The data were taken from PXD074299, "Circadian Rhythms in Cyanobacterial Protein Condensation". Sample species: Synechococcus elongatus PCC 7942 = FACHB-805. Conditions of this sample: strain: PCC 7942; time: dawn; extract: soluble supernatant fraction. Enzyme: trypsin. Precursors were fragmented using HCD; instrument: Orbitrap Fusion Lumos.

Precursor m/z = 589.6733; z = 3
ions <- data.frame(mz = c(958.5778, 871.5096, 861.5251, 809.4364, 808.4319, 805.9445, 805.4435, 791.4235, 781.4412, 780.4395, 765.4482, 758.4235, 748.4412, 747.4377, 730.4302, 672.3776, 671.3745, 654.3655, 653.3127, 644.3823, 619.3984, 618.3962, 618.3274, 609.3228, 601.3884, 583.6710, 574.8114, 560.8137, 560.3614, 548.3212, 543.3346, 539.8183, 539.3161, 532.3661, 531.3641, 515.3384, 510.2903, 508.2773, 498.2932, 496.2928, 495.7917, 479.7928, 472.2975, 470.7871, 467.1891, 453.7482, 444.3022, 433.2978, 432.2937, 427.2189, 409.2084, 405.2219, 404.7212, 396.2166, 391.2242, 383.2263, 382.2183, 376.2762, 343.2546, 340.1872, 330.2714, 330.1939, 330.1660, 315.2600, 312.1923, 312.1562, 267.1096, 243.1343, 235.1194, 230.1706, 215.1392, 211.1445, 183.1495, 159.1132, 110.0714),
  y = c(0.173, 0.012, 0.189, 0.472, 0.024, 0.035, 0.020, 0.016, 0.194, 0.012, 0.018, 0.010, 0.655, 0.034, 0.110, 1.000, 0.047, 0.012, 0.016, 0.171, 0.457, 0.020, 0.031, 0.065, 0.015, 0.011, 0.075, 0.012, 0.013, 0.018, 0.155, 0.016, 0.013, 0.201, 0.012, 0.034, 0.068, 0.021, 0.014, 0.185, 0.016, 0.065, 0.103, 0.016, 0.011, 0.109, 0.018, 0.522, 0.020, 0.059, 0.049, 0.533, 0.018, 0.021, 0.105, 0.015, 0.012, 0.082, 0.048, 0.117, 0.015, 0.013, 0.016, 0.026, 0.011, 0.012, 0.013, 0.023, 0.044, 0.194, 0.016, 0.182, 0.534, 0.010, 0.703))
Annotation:
* 376.2762 = y1 +K[TMT6plex]
* 433.2978 = y2 +G
* 532.3661 = y3 +V
* 619.3984 = y4 +S
* 748.4412 = y5 +E
* 861.5251 = y6 +I
* 958.5778 = y7 +P
* 479.7928 = y7^2
* 548.3212 = y8^2 +H
* 343.2546 = b1 +[TMT6plex]-L
* 472.2975 = b2 +E
* 543.3346 = b3 +A
* 672.3776 = b4 +E
* 809.4364 = b5 +H
* 405.2219 = b5^2
* 453.7482 = b6^2 +P
* 510.2903 = b7^2 +I
* 574.8114 = b8^2 +E
* 618.3274 = b9^2 +S
* 601.3884 = y4-18
* 730.4302 = y5-18
* 470.7871 = y7-18^2
* 539.3161 = y8-18^2
* 654.3655 = b4-18
* 791.4235 = b5-18
* 396.2166 = b5-18^2
* 609.3228 = b9-18^2
* 315.2600 = a1
* 444.3022 = a2
* 515.3384 = a3
* 644.3823 = a4
* 781.4412 = a5
* 583.6710 = prec-18^3
* 183.1495 = int(PI-28)
* 211.1445 = int(PI)
* 215.1392 = int(IE-28)
* 235.1194 = int(HP)
* 243.1343 = int(IE)
* 267.1096 = int(EH)
* 312.1562 = int(IES-18)
* 330.1660 = int(IES)
* 340.1872 = int(PIE)
* 427.2189 = int(PIES)
* 467.1891 = int(EAEH)
* 110.0714 = immonium H
* 230.1706 = whole tag
* 539.8183 = y8-18^2 13C
Putative peptide: [TMT6plex]-LEAEHPIESVGK[TMT6plex]
Match probability: 0.99
Modified residues: a TMT 6/10/11-plex tag on the N-terminus and a TMT 6/10/11-plex tag on K12
Calculated mass: 1765.9980 Da
Mass error: +0.0 ppm
Matched intensity: 91%
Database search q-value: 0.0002
Neutral mass: 1765.998 Da
Order not shown by the fragments: none